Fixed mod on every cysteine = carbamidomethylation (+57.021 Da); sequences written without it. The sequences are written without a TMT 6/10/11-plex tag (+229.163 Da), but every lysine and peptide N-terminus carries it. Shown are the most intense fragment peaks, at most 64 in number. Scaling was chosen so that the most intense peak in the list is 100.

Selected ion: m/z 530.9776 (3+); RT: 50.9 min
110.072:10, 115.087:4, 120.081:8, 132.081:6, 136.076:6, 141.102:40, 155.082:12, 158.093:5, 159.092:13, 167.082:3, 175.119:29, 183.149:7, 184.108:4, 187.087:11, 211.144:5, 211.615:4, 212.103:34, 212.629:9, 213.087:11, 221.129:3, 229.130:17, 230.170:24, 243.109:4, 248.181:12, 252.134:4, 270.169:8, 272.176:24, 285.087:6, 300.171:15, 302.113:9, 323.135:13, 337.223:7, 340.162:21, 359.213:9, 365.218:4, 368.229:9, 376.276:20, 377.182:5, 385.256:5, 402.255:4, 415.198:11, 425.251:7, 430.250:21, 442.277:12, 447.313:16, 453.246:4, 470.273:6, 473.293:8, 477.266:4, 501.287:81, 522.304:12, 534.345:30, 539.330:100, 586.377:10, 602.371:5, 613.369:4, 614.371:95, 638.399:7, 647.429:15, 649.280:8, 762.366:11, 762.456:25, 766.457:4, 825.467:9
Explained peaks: y1 at 175.12; y3 at 385.26; y4 at 442.28; y5 at 539.33; y5++ at 270.17; y6 at 638.40; y7 at 766.46; b1 at 359.21; b2 at 430.25; b3 at 501.29; b4 at 614.37; b6 at 825.47; y1-NH3 at 158.09; y3-NH3 at 368.23; y4-NH3 at 425.25; y5-NH3 at 522.30; a2 at 402.26; a3 at 473.29; a4 at 586.38; int(PG) at 155.08; int(LP-CO) at 183.15; int(PN-CO) at 184.11; int(LP) at 211.14; int(PN) at 212.10; int(NQ) at 243.11; int(PGP) at 252.13; int(PNQ) at 340.16; int(PGPL) at 365.22; int(LPNQ) at 453.25; cleaved tag at 230.17
Potential peptides:
* EAALPNQVPGPLR, probability 99%
PTMs: only the fixed ones
Molecular formula: C68[13C]4H120N19[15N]O20
Calculated monoisotopic mass: 1589.9092 Da
Mass error: +1.1 ppm
Share of listed intensity explained: 59%
Bond coverage: 10 of 12
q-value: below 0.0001
Protein match: Glutathione S-transferase (Synpcc7942_0788, Q31Q49)
Location: 121-133
Taxon: Synechococcus elongatus

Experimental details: Organism of origin: Synechococcus elongatus PCC 7942 = FACHB-805. The enzyme used for digestion was trypsin. The instrument used was Q Exactive HF.